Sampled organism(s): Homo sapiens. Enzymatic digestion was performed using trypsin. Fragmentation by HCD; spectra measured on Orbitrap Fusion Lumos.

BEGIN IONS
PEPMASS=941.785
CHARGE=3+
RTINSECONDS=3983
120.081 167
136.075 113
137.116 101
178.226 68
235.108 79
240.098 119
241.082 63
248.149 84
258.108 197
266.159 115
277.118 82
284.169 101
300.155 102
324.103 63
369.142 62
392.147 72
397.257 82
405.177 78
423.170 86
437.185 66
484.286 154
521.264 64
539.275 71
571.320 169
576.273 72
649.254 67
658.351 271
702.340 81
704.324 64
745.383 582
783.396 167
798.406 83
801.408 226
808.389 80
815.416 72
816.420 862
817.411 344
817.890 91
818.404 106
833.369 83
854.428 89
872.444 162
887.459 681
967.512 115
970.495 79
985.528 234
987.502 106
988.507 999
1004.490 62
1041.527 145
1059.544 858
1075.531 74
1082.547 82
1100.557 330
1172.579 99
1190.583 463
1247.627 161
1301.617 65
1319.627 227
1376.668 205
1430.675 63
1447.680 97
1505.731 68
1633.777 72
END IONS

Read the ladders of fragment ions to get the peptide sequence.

Charge 3+ and m/z 941.785 put the neutral mass of the precursor at 2822.333 Da.

y series read C-terminus first; origin at water plus a proton (19.018):
y2 284.169: +265.151 = a gap consistent with H + K
y3 397.257: +113.088 = L/I
y4 484.286: +87.029 = S
y5 571.320: +87.034 = S
y6 658.351: +87.031 = S
y7 745.383: +87.032 = S
y8 816.420: +71.037 = A
y9 887.459: +71.039 = A
y10 988.507: +101.048 = T
y11 1059.544: +71.037 = A
y12 1190.583: +131.039 = M
y13 1319.627: +129.044 = E
y14 1447.680: +128.053 = Q
End of the y ladder to MH+: 1375.66 = a gap of unknown composition

Start at 1.007 (a proton) and follow the b series from the N-terminus:
b2 266.159: +265.152 = a gap consistent with H + K
b4 539.275: +273.116 = a gap consistent with C(+57.02) + L/I, or S + W
b5 702.340: +163.065 = Y
b6 801.408: +99.068 = V
b7 872.444: +71.036 = A
b8 985.528: +113.084 = L/I
b9 1100.557: +115.029 = D
b10 1247.627: +147.070 = F
b11 1376.668: +129.041 = E
b13 1633.777: +257.109 = a gap consistent with A + W, or E + Q

What the steps support is {265.152}{273.116}YVALDFEQEMATAASSSSL{265.151}; they leave the rest open. I and L are not distinguished.

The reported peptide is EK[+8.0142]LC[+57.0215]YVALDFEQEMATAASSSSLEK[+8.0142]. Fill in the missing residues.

Gap 265.152 -> EK[+8.0142] (265.152)
Gap 273.116 -> LC[+57.0215] (273.115)
Gap 265.151 -> EK[+8.0142] (265.152)
Calculated mass 2822.333 Da; observed 2822.333 Da.

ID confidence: very high
Fragment annotation:
120.081 F immonium
136.075 Y immonium
137.116 y1-18
240.098 internal EQ-18
248.149 b2-18
258.108 internal EQ
266.159 b2
277.118 internal FE
284.169 y2
300.155 internal ALD
324.103 internal C[+57.0215]Y
392.147 internal DFE
397.257 y3
405.177 internal FEQ
423.170 internal C[+57.0215]YV
437.185 internal LC[+57.0215]Y
484.286 y4
521.264 b4-18
539.275 b4
571.320 y5
658.351 y6
702.340 b5
745.383 y7
783.396 b6-18
798.406 y8-18
801.408 b6
808.389 b13-18^2+
816.420 y8
854.428 b7-18
872.444 b7
887.459 y9
967.512 b8-18
970.495 y10-18
985.528 b8
988.507 y10
1041.527 y11-18
1059.544 y11
1082.547 b9-18
1100.557 b9
1172.579 y12-18
1190.583 y12
1247.627 b10
1301.617 y13-18
1319.627 y13
1376.668 b11
1447.680 y14
1633.777 b13